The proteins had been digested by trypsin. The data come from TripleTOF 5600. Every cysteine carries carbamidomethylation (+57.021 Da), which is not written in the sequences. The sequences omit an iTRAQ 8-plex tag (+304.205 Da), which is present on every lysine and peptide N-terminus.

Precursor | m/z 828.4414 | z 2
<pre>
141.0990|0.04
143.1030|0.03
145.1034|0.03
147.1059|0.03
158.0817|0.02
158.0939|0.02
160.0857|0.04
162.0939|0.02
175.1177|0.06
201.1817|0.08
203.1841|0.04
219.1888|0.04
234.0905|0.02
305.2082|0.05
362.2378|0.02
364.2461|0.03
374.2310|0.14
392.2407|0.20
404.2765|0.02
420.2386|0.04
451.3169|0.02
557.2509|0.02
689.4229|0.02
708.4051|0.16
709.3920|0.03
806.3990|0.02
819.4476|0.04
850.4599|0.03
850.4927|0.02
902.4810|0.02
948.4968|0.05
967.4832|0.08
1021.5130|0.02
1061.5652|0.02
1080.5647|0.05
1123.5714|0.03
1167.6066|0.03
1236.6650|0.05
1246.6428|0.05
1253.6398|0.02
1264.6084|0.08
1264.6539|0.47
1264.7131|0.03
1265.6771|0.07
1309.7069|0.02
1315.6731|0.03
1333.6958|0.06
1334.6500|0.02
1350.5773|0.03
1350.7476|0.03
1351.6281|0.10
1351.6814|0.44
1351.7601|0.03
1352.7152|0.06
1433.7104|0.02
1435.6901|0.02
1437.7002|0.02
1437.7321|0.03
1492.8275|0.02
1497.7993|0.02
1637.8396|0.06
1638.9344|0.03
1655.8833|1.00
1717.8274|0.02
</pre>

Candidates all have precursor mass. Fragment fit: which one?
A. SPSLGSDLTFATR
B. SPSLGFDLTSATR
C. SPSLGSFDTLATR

Chosen: A (SPSLGSDLTFATR). Matched b and y fragment ions: 11 for A, 8 for B and 8 for C.

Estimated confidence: high
Fragment annotation:
| m/z | ion |
|---|---|
| 158.0939 | y1-NH3+ |
| 175.1177 | y1+ |
| 364.2461 | a1+ |
| 392.2407 | b1+ |
| 689.4229 | b4+ |
| 708.4051 | y6+ |
| 806.3990 | y7-NH3+ |
| 819.4476 | precursor-H2O++ |
| 948.4968 | b7+ |
| 967.4832 | y9+ |
| 1061.5652 | b8+ |
| 1080.5647 | y10+ |
| 1167.6066 | y11+ |
| 1246.6428 | y12-H2O+ |
| 1264.6539 | y12+ |
| 1309.7069 | b10+ |
| 1655.8833 | precursor+ |